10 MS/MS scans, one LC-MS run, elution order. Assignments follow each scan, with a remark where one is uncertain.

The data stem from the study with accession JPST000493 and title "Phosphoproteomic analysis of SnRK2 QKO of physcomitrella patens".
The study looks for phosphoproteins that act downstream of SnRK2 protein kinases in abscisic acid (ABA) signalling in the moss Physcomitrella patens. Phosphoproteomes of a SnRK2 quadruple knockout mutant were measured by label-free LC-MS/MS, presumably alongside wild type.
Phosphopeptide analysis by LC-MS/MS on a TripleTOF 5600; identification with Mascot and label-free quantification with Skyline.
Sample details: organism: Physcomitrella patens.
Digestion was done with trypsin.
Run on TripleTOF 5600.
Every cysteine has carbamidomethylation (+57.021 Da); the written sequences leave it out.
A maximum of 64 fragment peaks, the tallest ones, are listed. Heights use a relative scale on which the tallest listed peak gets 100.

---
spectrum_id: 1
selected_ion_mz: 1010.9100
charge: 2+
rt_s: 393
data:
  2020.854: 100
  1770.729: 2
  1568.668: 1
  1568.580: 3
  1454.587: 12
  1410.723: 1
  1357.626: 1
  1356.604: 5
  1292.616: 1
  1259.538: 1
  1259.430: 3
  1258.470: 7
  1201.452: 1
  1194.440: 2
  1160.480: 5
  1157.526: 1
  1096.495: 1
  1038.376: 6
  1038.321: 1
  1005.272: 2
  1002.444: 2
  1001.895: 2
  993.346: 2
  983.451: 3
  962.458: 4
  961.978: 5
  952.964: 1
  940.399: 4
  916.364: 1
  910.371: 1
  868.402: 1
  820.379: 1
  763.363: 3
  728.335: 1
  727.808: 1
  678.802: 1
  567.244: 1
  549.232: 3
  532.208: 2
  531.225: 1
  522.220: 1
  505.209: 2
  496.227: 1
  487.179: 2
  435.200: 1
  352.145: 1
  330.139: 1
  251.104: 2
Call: SYTTNPVGYGQS(ph)SM(ox)NYR
Confidence: 45%
Other candidates: SYTTNPVGYGQSS(ph)M(ox)NYR 45%
These differ only in where the modification sits.
Ions assigned, taking the likeliest candidate: [(251.104, "b2+"), (352.145, "b3+"), (435.200, "y3-NH3+"), (549.232, "b5-H2O+"), (567.244, "b5+"), (678.802, "y12-H3PO4++"), (763.363, "b7+"), (820.379, "b8+"), (940.399, "y8-H3PO4+"), (983.451, "b9+"), (1001.895, "parent-H2O++"), (1038.376, "y8+"), (1160.480, "y10-H3PO4+"), (1201.452, "y9+"), (1258.470, "y10+"), (1259.538, "y11-H3PO4+"), (1356.604, "y12-H3PO4+"), (1454.587, "y12+"), (1770.729, "y15+")]

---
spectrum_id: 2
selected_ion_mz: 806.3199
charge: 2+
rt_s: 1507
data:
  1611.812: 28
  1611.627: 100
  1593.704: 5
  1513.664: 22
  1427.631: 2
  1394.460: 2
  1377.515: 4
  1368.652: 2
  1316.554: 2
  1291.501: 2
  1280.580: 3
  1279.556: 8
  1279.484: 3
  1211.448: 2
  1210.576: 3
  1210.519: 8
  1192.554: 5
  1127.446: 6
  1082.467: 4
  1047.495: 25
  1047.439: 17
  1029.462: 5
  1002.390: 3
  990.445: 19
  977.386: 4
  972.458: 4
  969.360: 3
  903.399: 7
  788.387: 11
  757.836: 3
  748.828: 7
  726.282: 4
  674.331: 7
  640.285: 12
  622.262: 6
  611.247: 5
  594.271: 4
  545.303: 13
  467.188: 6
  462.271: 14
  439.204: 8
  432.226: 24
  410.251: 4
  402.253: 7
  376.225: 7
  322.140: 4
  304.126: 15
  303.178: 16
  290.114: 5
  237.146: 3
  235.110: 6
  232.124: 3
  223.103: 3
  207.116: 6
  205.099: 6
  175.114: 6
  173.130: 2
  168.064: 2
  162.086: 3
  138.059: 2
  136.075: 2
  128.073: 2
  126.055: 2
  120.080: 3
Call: SFS(ph)YGSDNELEAGR
Confidence: 65%
Other candidates: SFSYGS(ph)DNELEAGR 35%
These differ only in where the modification sits.
Ions assigned, taking the likeliest candidate: [(120.080, "F immonium"), (136.075, "Y immonium"), (207.116, "a2+"), (235.110, "b2+"), (303.178, "y3+"), (304.126, "b3-H3PO4+"), (432.226, "y4+"), (467.188, "b4-H3PO4+"), (545.303, "y5+"), (611.247, "b6-H3PO4+"), (640.285, "y12-H3PO4++"), (726.282, "b7-H3PO4+"), (788.387, "y7+"), (903.399, "y8+"), (969.360, "b9-H3PO4+"), (990.445, "y9+"), (1029.462, "y10-H2O+"), (1210.519, "y11+"), (1279.556, "y12-H3PO4+"), (1377.515, "y12+"), (1611.627, "parent+")]

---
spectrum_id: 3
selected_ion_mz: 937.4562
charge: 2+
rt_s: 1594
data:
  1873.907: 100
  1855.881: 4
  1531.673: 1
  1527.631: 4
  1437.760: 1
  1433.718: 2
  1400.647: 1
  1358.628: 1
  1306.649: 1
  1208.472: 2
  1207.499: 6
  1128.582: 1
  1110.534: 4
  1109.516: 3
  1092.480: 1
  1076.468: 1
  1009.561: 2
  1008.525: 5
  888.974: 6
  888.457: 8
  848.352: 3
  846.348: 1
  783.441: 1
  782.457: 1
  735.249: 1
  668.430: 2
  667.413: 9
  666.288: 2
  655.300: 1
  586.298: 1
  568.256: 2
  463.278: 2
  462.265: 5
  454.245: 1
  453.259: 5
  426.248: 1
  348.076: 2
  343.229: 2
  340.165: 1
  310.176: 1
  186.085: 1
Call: RNSIDS(ph)LPEDPVQPVK
Confidence: 70%
Other candidates: RNS(ph)IDSLPEDPVQPVK 20%
These differ only in where the modification sits.
Ions assigned, taking the likeliest candidate: [(343.229, "y3+"), (453.259, "b4-H2O+"), (454.245, "b4-NH3+"), (586.298, "b5+"), (667.413, "y6+"), (848.352, "b7-H2O+"), (888.457, "parent-H3PO4++"), (1008.525, "y9+"), (1092.480, "b9+"), (1109.516, "b10-H3PO4+"), (1207.499, "b10+"), (1433.718, "b13-H3PO4+"), (1531.673, "b13+"), (1873.907, "parent+")]

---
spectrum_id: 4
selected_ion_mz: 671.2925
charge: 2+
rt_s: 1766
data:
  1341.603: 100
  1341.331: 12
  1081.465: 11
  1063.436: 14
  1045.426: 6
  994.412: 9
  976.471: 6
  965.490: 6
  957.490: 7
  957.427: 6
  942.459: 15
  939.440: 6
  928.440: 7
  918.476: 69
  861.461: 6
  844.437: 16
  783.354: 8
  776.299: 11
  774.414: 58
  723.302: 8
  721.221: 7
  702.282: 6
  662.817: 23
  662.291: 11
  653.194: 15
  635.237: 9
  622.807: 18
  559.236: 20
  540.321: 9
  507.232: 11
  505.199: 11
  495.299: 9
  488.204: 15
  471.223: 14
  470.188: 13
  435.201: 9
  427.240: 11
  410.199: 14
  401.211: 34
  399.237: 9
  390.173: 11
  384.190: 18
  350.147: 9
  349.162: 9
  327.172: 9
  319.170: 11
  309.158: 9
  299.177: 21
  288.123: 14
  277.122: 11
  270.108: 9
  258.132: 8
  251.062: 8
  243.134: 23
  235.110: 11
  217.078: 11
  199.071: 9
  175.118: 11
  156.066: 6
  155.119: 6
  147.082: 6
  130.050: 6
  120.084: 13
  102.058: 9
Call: EGTAEASFNSSEL
Confidence: 99%
Ions assigned: [(120.084, "F immonium"), (243.134, "y2-H2O+"), (270.108, "b3-H2O+"), (288.123, "b3+"), (435.201, "y4+"), (470.188, "b5-H2O+"), (488.204, "b5+"), (559.236, "b6+"), (662.291, "parent-H2O++"), (783.354, "y7+"), (994.412, "b10+"), (1063.436, "b11-H2O+"), (1081.465, "b11+")]

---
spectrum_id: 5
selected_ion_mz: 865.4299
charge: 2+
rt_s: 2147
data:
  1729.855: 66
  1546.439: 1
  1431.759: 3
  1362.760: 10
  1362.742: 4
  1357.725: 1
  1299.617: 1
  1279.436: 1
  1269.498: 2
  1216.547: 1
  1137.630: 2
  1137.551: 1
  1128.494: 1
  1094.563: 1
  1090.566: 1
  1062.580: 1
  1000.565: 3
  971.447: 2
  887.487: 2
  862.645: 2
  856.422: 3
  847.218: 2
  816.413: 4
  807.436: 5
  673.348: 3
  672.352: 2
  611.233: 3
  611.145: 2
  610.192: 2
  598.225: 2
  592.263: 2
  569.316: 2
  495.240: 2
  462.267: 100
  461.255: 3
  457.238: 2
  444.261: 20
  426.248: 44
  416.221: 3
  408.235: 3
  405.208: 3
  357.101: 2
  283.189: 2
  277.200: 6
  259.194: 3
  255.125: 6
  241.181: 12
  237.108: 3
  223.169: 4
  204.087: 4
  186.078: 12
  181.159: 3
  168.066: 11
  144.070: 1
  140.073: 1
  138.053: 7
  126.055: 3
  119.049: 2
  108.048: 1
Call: LSS(ph)PGAHLQIQLEEK
Confidence: 50%
Other candidates: LS(ph)SPGAHLQIQLEEK 40%
These differ only in where the modification sits.
Ions assigned, taking the likeliest candidate: [(569.316, "y9++"), (673.348, "y12-NH3++"), (856.422, "parent-H2O++"), (887.487, "y7+"), (971.447, "b9+"), (1000.565, "y8+"), (1137.630, "y9+"), (1362.742, "y12+"), (1431.759, "y13-H3PO4+"), (1729.855, "parent+")]

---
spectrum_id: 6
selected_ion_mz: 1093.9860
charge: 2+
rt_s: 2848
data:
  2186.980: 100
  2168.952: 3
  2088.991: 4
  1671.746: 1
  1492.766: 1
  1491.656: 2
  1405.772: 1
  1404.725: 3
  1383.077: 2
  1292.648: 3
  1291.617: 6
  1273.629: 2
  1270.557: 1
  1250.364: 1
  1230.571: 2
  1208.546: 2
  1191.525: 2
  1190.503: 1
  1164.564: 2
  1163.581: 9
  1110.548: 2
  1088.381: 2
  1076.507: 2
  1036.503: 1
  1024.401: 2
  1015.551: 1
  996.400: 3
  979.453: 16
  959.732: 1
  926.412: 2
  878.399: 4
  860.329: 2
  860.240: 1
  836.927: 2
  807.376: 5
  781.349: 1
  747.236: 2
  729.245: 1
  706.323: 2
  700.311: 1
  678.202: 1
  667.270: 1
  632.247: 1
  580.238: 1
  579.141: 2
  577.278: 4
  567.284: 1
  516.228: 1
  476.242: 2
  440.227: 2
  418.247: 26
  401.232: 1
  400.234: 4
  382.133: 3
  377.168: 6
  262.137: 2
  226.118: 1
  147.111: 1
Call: ESNS(ph)PTSLQAITATETVDDK
Confidence: 80%
Other candidates: ES(ph)NSPTSLQAITATETVDDK 10%
These differ only in where the modification sits.
Ions assigned, taking the likeliest candidate: [(147.111, "y1+"), (262.137, "y2+"), (377.168, "y3+"), (476.242, "y4+"), (577.278, "y5+"), (678.202, "b6-H2O+"), (706.323, "y6+"), (807.376, "y7+"), (836.927, "y16-NH3++"), (878.399, "y8+"), (926.412, "b9-H3PO4+"), (979.453, "y9+"), (996.400, "a9+"), (1024.401, "b9+"), (1110.548, "b11-H3PO4+"), (1163.581, "y11+"), (1190.503, "b11-H2O+"), (1273.629, "y12-H2O+"), (1291.617, "y12+"), (1404.725, "y13+")]

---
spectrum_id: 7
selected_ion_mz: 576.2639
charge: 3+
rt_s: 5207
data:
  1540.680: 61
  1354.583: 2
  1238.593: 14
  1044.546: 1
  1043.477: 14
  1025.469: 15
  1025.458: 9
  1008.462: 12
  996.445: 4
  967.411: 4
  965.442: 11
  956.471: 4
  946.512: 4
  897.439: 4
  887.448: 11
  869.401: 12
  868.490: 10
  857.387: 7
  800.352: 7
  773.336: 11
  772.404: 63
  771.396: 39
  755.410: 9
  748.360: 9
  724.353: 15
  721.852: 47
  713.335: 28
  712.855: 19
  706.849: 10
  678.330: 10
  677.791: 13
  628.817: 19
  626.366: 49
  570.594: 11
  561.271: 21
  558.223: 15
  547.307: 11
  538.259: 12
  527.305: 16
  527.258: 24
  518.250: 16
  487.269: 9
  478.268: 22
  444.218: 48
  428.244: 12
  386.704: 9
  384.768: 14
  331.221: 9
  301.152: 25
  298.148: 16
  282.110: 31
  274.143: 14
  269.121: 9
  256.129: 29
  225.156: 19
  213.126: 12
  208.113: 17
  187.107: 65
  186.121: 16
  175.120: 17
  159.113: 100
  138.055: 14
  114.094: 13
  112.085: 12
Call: SVSVNVSS(ph)PGADSERR
Confidence: 80%
Other candidates: SVSVNVS(ph)SPGADSERR 20%
These differ only in where the modification sits.
Ions assigned, taking the likeliest candidate: [(159.113, "a2+"), (175.120, "y1+"), (187.107, "b2+"), (256.129, "b3-H2O+"), (274.143, "b3+"), (301.152, "int. SVN"), (331.221, "y2+"), (444.218, "y8++"), (570.594, "parent-NH3+++"), (677.791, "y12++"), (678.330, "y13-H3PO4++"), (721.852, "y14-H3PO4++"), (771.396, "y15-H3PO4++"), (887.448, "y8+"), (956.471, "y9-H3PO4+"), (1043.477, "y10-H3PO4+"), (1354.583, "y12+"), (1540.680, "y14+")]

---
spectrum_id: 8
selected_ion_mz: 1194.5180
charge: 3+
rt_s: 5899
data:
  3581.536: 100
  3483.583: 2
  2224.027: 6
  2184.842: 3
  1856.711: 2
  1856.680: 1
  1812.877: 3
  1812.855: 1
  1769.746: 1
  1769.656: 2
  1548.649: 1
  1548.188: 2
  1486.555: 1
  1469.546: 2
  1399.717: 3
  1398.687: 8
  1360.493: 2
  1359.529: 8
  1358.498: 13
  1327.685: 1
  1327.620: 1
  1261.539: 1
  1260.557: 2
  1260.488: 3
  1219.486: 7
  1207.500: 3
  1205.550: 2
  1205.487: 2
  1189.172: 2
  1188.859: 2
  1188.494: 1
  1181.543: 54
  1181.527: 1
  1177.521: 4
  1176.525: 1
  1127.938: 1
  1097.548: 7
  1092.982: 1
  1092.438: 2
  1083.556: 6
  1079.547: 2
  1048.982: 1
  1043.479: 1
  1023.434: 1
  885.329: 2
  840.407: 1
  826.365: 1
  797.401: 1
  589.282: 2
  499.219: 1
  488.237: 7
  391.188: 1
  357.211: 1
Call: VGTVKPNTAQSEDAPTESPDAQPSSS(ph)ESDTPKDE
Confidence: 25%
Other candidates: VGTVKPNTAQSEDAPTESPDAQPSSSES(ph)DTPKDE 25%; VGTVKPNTAQSEDAPTESPDAQPSS(ph)SESDTPKDE 20%; VGTVKPNTAQSEDAPTESPDAQPS(ph)SSESDTPKDE 15%
These differ only in where the modification sits.
Ions assigned, taking the likeliest candidate: [(357.211, "b4+"), (391.188, "y3+"), (488.237, "y4+"), (589.282, "y5+"), (885.329, "y16++"), (1092.438, "y20++"), (1127.938, "y21++"), (1188.494, "parent-H2O+++"), (1188.859, "parent-NH3+++"), (1358.498, "y12+"), (1398.687, "b14+"), (1469.546, "y13-NH3+"), (1486.555, "y13+"), (1769.656, "y16+"), (1812.855, "b18+"), (1856.711, "y17+"), (2224.027, "b22+"), (3581.536, "parent+")]

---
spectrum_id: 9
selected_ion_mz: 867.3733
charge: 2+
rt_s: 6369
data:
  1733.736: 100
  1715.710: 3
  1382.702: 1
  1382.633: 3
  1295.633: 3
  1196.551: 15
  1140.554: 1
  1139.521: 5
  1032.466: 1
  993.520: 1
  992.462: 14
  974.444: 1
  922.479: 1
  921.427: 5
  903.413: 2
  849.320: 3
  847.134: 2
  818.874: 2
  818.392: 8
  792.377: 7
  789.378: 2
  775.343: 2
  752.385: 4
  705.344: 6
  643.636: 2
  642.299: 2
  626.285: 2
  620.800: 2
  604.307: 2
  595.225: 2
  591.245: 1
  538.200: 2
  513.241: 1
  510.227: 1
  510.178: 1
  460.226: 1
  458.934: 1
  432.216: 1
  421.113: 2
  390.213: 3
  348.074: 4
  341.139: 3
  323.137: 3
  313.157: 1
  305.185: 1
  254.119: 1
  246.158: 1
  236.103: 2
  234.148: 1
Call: S(ph)PSSVGFAESTGGGQASK
Confidence: 85%
Other candidates: SPS(ph)SVGFAESTGGGQASK 10%
These differ only in where the modification sits.
Ions assigned, taking the likeliest candidate: [(234.148, "y2+"), (305.185, "y3+"), (341.139, "b4-H3PO4+"), (421.113, "b4-H2O+"), (538.200, "b5+"), (604.307, "y7+"), (705.344, "y8+"), (775.343, "y9-NH3+"), (792.377, "y9+"), (818.392, "parent-H3PO4++"), (903.413, "y10-H2O+"), (921.427, "y10+"), (974.444, "y11-H2O+"), (992.462, "y11+"), (1032.466, "b11-H3PO4+"), (1139.521, "y12+"), (1196.551, "y13+"), (1295.633, "y14+"), (1382.633, "y15+"), (1733.736, "parent+")]

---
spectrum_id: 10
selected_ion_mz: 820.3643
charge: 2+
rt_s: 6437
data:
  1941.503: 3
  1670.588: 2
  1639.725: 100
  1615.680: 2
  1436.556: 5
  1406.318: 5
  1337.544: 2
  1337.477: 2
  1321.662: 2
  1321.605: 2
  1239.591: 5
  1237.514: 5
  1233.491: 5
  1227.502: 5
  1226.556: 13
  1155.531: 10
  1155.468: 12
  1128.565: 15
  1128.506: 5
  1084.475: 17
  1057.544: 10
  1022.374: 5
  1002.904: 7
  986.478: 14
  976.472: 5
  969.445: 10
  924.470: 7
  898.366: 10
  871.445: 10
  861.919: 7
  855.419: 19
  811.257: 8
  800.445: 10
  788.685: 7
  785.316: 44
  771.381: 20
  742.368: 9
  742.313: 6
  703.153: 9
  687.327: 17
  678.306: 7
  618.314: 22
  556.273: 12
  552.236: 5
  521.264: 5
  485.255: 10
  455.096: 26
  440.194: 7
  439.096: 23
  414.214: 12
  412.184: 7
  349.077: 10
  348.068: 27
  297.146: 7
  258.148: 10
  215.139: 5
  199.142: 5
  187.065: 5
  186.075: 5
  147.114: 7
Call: DAVQAADAIS(ph)PSTEGK
Confidence: 90%
Ions assigned: [(147.114, "y1+"), (258.148, "a3+"), (521.264, "y5+"), (556.273, "b6+"), (618.314, "y6+"), (687.327, "y7-H3PO4+"), (771.381, "parent-H3PO4++"), (785.316, "y7+"), (855.419, "b9+"), (871.445, "y9-H3PO4+"), (969.445, "y9+"), (986.478, "y10-H3PO4+"), (1057.544, "y11-H3PO4+"), (1084.475, "y10+"), (1128.565, "y12-H3PO4+"), (1226.556, "y12+"), (1337.544, "y13-NH3+")]